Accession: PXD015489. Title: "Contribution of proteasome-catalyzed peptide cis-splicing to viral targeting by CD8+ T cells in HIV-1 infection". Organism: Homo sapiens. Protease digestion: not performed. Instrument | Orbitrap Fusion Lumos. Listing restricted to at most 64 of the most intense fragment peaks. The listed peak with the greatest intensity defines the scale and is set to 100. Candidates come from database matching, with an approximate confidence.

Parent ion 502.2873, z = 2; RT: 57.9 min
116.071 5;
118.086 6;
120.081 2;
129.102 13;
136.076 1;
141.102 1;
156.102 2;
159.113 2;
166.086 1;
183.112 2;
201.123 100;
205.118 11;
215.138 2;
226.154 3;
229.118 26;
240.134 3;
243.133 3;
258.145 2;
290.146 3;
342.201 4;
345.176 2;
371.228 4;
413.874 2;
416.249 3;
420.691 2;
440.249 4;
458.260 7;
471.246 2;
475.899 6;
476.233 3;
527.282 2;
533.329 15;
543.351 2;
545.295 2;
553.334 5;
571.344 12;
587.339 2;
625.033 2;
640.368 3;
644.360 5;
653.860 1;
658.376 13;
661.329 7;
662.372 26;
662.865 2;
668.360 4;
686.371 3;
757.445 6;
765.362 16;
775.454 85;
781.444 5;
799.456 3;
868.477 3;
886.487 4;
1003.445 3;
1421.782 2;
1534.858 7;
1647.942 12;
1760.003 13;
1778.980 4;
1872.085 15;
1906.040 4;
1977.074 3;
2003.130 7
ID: DILEKSLSV
Probability: 99%
Modifications: none
Calculated monoisotopic mass: 1002.5597 Da
Error: +0.3 ppm
Intensity explained: 66%
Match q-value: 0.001
Identified fragments:
mz,ion
201.123,a2
775.454,y7
229.118,b2
662.372,y6
533.329,y5
658.376,a6
205.118,y2
458.260,internal-LEKS
118.086,y1
757.445,y7-H2O
781.444,b7-H2O
644.360,y6-H2O
371.228,internal-LEK
668.360,b6-H2O
342.201,b3
886.487,b8
243.133,internal-LE
240.134,internal-EK-H2O
686.371,b6
799.456,b7
868.477,b8-H2O
416.249,internal-KSLS
471.246,b4
258.145,internal-EK
345.176,internal-EKS
215.138,internal-LE-CO